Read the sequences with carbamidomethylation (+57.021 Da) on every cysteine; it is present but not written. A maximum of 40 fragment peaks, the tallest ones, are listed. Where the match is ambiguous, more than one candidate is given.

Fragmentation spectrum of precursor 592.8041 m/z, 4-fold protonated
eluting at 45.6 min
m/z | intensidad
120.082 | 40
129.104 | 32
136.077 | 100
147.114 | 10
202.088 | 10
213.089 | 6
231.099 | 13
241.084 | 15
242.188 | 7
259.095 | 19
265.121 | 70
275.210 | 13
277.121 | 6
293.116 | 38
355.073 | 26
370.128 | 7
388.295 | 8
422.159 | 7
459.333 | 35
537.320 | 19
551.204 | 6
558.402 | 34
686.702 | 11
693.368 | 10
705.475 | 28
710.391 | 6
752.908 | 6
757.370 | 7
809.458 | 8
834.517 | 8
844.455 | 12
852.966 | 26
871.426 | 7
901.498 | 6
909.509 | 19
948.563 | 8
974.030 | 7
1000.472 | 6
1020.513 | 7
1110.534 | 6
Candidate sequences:
1. YEDEINKRTAAENEFVALKK (strong, 90%)
Bonds covered: 9 of 19
Protein's organism: Homo sapiens
Neutral mass: 2367.187 Da
What each peak is:
ion	m/z
y1	147.114
y2	275.210
y3	388.295
y4	459.333
y5	558.402
y6	705.475
y7	834.517
y8	948.563
b2	293.116
y1-H2O	129.104
a2	265.121
int. LK	242.188
int. EF	277.121
immonium F	120.082
immonium Y	136.077

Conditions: The biological material was derived from Homo sapiens. Digested with trypsin. MS/MS fragmentation: HCD.